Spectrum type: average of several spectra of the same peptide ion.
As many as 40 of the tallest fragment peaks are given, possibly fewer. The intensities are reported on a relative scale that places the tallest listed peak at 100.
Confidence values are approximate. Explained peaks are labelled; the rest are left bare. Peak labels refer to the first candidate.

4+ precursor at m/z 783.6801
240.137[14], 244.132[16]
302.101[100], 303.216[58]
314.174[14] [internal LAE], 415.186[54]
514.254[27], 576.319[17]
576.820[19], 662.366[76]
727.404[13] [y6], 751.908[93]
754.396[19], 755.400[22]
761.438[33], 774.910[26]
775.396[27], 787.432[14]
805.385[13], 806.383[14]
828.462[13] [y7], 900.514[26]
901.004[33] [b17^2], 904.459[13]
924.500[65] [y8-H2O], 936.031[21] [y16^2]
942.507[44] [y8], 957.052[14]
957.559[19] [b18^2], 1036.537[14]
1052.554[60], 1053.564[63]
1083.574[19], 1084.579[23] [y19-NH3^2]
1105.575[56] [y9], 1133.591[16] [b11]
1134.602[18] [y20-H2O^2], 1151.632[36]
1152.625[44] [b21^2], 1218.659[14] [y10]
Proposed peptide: KLLAEAGYTADKPLTIN[+0.9840]LLYNTSDLHKK, 90%
Formula: C142H231N35O44
Bond coverage: 8 of 27
Protein's organism: Escherichia coli
Order not shown by the fragments: K1-D11, P13-N17, S23-K28

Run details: Sampled organism(s): Escherichia coli. The experiment used HCD for fragmentation.